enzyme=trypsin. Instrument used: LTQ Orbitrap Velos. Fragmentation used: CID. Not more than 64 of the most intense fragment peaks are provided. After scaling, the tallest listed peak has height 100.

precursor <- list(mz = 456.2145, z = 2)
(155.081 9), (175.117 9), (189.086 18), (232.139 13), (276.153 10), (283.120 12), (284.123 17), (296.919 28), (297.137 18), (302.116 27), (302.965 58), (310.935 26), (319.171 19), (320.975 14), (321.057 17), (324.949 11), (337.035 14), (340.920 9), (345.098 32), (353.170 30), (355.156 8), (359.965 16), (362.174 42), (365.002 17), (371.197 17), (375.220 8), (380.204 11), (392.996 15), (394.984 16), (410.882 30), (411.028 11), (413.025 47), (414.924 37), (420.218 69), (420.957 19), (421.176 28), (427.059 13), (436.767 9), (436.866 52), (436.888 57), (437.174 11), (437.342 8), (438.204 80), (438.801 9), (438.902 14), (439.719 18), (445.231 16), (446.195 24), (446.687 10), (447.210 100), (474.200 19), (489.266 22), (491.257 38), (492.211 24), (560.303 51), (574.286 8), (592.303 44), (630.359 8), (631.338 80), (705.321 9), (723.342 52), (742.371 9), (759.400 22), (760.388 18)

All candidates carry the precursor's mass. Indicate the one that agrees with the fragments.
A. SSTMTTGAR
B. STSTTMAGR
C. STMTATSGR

Answer: C
The b and y ion matches total 1 for A, 5 for B and 11 for C.

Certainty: high, 99%
Fragment assignments:
175.12 → y1
232.14 → y2
319.17 → y3
420.22 → y4
491.26 → y5
592.30 → y6
723.34 → y7
362.17 → y7^2
189.09 → b2
421.18 → b4
492.21 → b5
574.29 → y6-H2O
353.17 → y7-H2O^2
302.12 → b3-H2O
474.20 → b5-H2O
447.21 → p-H2O^2